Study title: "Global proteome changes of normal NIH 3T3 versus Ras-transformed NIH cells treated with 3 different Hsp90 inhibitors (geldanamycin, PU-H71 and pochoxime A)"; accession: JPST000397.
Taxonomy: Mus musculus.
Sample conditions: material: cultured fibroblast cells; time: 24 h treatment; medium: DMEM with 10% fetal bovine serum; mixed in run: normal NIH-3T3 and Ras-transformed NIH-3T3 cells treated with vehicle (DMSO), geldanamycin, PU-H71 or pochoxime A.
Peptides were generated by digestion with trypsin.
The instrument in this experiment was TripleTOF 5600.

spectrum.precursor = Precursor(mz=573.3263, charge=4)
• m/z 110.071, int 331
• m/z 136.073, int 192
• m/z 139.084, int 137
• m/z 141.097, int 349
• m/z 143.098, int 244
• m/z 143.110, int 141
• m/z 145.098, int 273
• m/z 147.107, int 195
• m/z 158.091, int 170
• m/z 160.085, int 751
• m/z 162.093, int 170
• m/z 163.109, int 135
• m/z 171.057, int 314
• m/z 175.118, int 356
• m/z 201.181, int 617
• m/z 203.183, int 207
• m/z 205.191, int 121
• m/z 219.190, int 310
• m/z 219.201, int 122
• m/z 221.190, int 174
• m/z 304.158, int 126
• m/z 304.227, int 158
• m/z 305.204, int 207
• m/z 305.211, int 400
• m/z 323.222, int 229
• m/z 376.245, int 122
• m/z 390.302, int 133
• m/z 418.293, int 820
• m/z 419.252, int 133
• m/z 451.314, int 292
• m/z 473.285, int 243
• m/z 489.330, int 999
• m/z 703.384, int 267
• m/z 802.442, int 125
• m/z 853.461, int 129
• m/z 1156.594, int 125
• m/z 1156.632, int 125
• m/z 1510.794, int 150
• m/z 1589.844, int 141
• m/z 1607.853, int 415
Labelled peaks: y1 +R = 175.118 | y4 +IAN = 473.285 | y6 +TE = 703.384 | y7 +V = 802.442 | y10 +PEQ = 1156.594 | y13 +PRT = 1510.794 | y14 +P = 1607.853 | b1 +(+304.21)-L = 418.293 | b2 +A = 489.330 | y1-NH3 = 158.091 | y14-H2O = 1589.844 | a1 = 390.302 | whole tag = 305.211
Best hit: (+304.21)-LAPPPPRTPEQVTEIANR
Estimated confidence: almost certain, 99%
Modifications: an iTRAQ 8-plex tag on the N-terminus; Chemical formula: C94[13C]7H168N29[15N]O30; Calculated monoisotopic mass: 2289.2748 Da; Error: +0.6 ppm; Matched intensity: 41%; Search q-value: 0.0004; Protein: Mitochondrial import inner membrane translocase subunit TIM50 (Timm50, Q9D880); Residues: 26-43; Species: Mus musculus; Residues whose order the peaks leave open: P6-T8, P9-Q11, T13-E14, I15-N17